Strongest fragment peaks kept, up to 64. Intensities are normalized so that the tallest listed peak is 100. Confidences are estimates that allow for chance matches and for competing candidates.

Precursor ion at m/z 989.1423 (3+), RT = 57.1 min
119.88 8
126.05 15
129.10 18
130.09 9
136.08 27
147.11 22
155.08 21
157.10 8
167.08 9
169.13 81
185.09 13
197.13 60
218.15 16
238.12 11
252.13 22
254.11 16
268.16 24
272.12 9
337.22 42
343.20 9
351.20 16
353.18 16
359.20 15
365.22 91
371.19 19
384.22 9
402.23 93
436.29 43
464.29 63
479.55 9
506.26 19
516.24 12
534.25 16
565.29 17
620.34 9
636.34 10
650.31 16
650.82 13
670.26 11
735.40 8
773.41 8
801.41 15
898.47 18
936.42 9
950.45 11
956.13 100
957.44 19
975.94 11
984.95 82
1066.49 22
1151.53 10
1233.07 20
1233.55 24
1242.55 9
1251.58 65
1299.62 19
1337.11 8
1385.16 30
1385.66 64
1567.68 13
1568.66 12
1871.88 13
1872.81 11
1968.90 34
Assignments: 147.11 is y1, 218.15 is y2, 402.23 is y4, 565.29 is y5, 636.34 is y6, 1299.62 is y12, 650.31 is y12^2, 936.42 is y18^2, 1968.90 is y19, 984.95 is y19^2, 1066.49 is y20^2, 1251.58 is y24^2, 1385.16 is y27^2, 197.13 is b2, 351.20 is b4, 464.29 is b5, 735.40 is b8, 129.10 is y1-18, 130.09 is y1-17, 384.22 is y4-18, 975.94 is y19-18^2, 1242.55 is y24-18^2, 169.13 is a2, 436.29 is a5, 155.08 is int(PG), 157.10 is int(PS-28), 167.08 is int(PS-18), 185.09 is int(PS), 252.13 is int(PPG), 254.11 is int(PSS-18), 268.16 is int(PGL), 272.12 is int(PSS), 365.22 is int(PPGL), 371.19 is int(PSSV), 534.25 is int(PSSVY), 136.08 is immonium Y, 1385.66 is y27^2 13C
Leading candidate: VPPGLPSSVYPPSSGEDYGRDATAYPSAK
Assignment confidence: probable, 90%
Mods: none
Chemical formula: C132H197N33O45
Precursor error: -3.1 ppm
Explained intensity: 70%
Cleavages seen: 13 of 28
Neutral mass: 2964.405 Da

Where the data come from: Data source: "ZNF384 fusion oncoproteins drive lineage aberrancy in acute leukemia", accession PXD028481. The sample is from Homo sapiens. Proteins were cut into peptides with trypsin. Which instrument and fragmentation? Q Exactive and HCD.